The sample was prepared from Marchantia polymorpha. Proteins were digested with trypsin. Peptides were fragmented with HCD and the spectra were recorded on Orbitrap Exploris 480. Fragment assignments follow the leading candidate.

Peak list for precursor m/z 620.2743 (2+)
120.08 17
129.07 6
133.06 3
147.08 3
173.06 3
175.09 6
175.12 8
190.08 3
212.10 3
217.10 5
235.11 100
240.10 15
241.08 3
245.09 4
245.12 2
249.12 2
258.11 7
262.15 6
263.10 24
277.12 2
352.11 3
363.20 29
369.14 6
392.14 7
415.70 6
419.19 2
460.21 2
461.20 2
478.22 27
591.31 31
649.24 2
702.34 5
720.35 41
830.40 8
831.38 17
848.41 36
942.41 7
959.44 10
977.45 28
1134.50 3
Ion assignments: 175.12 y1 +R, 262.15 y2 +S, 363.20 y3 +T, 478.22 y4 +D, 591.31 y5 +L, 720.35 y6 +E, 848.41 y7 +Q, 977.45 y8 +E, 263.10 b2 +DF, 392.14 b3 +E, 649.24 b5 +QE, 245.12 y2-NH3, 460.21 y4-H2O, 461.20 y4-NH3, 702.34 y6-H2O, 830.40 y7-H2O, 831.38 y7-NH3, 415.70 y7-H2O^2, 959.44 y8-H2O, 245.09 b2-H2O, 235.11 a2, 240.10 internal EQ-H2O, 249.12 internal FE-CO, 258.11 internal EQ, 277.12 internal FE, 120.08 imm F
Candidate: DFEQELDTSR
Probability correct: 0.99
Other contenders: -
Molecular formula: C51H78N14O22 | Precursor mass error: -6.0 ppm | Bond coverage: 8 of 9 | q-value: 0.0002 | Neutral mass: 1238.534 Da | Residues the ladder does not order: D1-F2